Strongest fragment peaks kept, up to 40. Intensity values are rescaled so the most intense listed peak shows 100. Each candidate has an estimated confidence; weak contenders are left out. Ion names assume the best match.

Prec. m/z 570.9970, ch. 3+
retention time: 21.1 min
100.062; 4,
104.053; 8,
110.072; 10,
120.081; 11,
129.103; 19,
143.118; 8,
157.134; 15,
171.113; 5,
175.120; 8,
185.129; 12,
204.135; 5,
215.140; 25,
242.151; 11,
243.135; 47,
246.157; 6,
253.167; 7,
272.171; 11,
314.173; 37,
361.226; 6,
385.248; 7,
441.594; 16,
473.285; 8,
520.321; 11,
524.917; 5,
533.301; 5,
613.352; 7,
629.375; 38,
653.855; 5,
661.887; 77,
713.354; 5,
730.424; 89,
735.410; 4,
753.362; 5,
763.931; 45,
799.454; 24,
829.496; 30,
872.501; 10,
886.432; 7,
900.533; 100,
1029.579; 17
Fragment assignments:
- y12^2, 661.887
- y14^2, 763.931
- y15^2, 799.454
- a2, 157.134
- b2, 185.129
- y9^2, 520.321
- b3, 242.151
- F immonium, 120.081
- y1, 175.120
- y11^2, 613.352
- y2, 246.157
- y15^3, 533.301
- y13^2, 735.410
Proposed peptide: LAGFPADKVRPLAEAR, probability 99%
Modified residues: none
Precursor mass error: +6.7 ppm
Intensity explained: 31%
Bond coverage: 8 of 15
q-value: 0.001
From protein: [Fe-S]-binding protein (C3Y92_16580, A0A4P6HRC8)
Residues: 239-254
Residues the ladder does not order: A6-D7, K8-E14
Further peaks fit a co-eluting peptide: IEAVTGVNALR, charge 2, m/z 571.83; its peaks: b2 243.135, b3 314.173, y4 473.285, y6 629.375, y7 730.424, y8 829.496, y9 900.533, y10 1029.579

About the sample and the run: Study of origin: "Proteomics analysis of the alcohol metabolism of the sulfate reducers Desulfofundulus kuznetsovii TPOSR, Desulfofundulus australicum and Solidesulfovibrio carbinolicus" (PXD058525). Proteolysis was carried out with trypsin. Spectra were acquired by HCD fragmentation; the instrument was Orbitrap Exploris 480.